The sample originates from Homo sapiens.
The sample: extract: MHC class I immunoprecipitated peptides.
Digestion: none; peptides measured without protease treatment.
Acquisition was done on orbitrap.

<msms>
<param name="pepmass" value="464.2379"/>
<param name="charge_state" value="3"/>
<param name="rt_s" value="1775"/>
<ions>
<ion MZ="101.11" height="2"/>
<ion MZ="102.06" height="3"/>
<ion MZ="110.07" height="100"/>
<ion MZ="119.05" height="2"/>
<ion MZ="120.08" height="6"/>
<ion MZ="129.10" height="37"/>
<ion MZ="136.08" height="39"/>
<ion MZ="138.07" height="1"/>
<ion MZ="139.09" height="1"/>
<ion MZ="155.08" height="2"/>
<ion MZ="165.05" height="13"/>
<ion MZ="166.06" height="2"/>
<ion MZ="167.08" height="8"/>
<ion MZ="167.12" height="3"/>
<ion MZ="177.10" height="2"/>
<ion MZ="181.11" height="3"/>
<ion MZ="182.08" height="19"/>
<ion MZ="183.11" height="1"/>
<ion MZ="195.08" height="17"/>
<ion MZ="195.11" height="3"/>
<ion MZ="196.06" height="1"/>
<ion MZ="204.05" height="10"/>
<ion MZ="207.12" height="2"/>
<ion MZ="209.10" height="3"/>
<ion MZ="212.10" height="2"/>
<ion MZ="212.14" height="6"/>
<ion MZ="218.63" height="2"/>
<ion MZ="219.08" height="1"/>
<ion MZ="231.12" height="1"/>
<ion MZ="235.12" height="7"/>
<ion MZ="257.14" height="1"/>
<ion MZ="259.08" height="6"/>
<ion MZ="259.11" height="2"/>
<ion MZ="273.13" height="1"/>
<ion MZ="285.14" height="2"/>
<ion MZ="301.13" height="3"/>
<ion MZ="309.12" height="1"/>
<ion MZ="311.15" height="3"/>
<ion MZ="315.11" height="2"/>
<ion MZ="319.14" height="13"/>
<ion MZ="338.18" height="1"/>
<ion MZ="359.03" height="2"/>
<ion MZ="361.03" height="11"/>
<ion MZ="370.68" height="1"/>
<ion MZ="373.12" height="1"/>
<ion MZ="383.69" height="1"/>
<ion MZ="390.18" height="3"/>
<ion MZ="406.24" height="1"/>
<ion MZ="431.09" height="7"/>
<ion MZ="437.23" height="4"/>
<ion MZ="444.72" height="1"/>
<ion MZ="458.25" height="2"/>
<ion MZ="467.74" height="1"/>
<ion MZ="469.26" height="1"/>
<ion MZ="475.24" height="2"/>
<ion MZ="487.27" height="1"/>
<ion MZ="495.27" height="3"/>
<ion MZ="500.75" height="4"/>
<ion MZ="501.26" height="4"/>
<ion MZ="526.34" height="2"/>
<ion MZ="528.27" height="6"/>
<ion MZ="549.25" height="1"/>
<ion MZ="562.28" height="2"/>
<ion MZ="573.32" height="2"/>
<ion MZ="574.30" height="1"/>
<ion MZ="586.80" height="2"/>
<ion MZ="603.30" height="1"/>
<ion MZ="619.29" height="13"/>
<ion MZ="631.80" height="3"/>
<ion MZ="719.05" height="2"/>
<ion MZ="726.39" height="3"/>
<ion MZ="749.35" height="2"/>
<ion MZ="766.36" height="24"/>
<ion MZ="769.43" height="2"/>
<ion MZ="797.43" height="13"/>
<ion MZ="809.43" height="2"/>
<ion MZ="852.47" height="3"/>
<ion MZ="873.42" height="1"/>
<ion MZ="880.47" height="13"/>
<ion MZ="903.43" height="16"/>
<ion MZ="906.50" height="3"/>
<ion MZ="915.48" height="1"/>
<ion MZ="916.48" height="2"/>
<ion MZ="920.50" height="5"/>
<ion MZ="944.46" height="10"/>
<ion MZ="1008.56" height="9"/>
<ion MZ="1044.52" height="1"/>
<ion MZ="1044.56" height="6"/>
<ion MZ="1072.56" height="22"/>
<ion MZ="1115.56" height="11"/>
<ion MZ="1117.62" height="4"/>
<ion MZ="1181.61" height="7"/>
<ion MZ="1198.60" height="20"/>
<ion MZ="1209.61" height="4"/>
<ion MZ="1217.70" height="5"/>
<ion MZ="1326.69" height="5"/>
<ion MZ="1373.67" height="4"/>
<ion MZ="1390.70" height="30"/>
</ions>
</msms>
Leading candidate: KM[Oxidation]AEANRALAHY
Reliability: confident, 99%
PTMs: oxidation on M2
Molecular formula: C59H95N19O18S
Precursor error: +6.9 ppm
Matched intensity: 48%
Bonds covered: 9 of 11
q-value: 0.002
Source protein: Small ribosomal subunit protein uS7m (MRPS7, Q9Y2R9)
Residues: 228-239
Protein's organism: Homo sapiens
Measured neutral mass: 1389.692 Da
Order not fixed by the main ion series: A5-R7
Ions assigned: 101.11 = a1 | 102.06 = Imm-E | 110.07 = Imm-H | 136.08 = Imm-Y | 182.08 = y1 | 212.14 = b2-CH4SO | 259.11 = b2-NH3 | 301.13 = y2-H2O | 319.14 = y2 | 390.18 = y3 | 444.72 = b8++ | 458.25 = y8++ | 501.26 = b9++ | 528.27 = b10-NH3++ | 574.30 = y5 | 631.80 = y11++ | 915.48 = y8 | 1008.56 = b10-CH4SO | 1044.52 = y9 | 1044.56 = a10 | 1072.56 = b10 | 1115.56 = y10 | 1198.60 = y11-CH4SO | 1209.61 = b11 | 1390.70 = precursor
Probably co-isolated: EM[Oxidation]NPHFGSHRY [z=3] - 338.18 = y2 | 475.24 = y3 | 562.28 = y4 | 619.29 = y5 | 766.36 = y6 | 903.43 = y7